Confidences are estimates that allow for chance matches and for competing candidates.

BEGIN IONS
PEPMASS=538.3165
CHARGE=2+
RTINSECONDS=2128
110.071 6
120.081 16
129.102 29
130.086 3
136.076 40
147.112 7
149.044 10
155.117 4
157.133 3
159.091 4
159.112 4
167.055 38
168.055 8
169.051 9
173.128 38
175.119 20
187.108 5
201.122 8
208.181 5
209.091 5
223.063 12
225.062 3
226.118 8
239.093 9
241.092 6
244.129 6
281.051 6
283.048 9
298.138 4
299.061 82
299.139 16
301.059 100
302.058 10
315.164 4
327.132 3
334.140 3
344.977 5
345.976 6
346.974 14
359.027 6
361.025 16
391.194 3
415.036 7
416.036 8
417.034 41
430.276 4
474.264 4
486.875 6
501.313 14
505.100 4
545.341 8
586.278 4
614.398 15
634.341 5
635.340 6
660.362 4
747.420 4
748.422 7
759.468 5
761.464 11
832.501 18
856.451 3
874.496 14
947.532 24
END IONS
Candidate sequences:
1. KDAFLAALAR (confidence 99%)
Mods: none; Formula: C49H82N14O13; Calculated mass: 1074.6186 Da; Precursor error: -0.1 ppm; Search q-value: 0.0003; Measured neutral mass: 1074.618 Da; Order not shown by the fragments: A7-A9
Peak annotations: 947.532 [y9]; 175.119 [y1]; 832.501 [y8]; 120.081 [Imm-F]; 614.398 [y6]; 501.313 [y5]; 761.464 [y7]; 226.118 [b2-H2O]; 244.129 [b2]; 430.276 [y4]; 298.138 [b3-NH3]; 315.164 [b3]; 474.264 [y9²⁺]

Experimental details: Protein digestion was performed with trypsin. Instrument: Q Exactive, HCD.